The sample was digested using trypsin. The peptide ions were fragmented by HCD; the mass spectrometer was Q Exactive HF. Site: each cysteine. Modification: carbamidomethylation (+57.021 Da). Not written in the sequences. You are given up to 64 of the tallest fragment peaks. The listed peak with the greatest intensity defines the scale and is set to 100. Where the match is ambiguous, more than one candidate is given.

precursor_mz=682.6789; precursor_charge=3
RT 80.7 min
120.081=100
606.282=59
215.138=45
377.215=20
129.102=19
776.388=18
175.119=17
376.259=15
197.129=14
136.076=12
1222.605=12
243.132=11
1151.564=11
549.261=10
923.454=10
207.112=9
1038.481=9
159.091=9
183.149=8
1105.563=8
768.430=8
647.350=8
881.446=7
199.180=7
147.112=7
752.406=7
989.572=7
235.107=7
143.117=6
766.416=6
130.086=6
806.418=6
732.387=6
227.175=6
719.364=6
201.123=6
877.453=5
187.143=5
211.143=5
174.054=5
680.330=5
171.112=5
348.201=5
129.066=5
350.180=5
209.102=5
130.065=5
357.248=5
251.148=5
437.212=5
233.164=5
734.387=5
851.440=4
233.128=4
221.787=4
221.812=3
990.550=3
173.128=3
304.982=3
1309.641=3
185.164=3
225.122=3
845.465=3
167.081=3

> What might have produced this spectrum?
#1 ELFSPLHALN(+0.98)FGIGGDTTR - 99%

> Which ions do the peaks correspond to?
Imm-F (120.08), y6+ (606.28), a2+ (215.14), y3+ (377.22), y8+ (776.39), y1+ (175.12), y12+ (1222.61), b2+ (243.13), y11+ (1151.56), y5+ (549.26), y9+ (923.45), int(FS-CO) (207.11), y10+ (1038.48), int(PL-CO) (183.15), b10-H2O+ (1105.56), int(PLHALN(+0.98)) (647.35), int(FS) (235.11), int(GI-CO) (143.12), b7-H2O+ (806.42), y7+ (719.36), b8-H2O+ (877.45), int(PL) (211.14), y13++ (680.33), int(GI) (171.11), int(PLH) (348.20), int(HA) (209.10), int(LH) (251.15), int(HALN(+0.98)) (437.21), b9-H2O+ (990.55), b12-H2O+ (1309.64), b2-H2O+ (225.12)

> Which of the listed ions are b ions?
b2.

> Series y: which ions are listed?
y1, y3, y5, y6, y7, y8, y9, y10, y11, y12 and y13.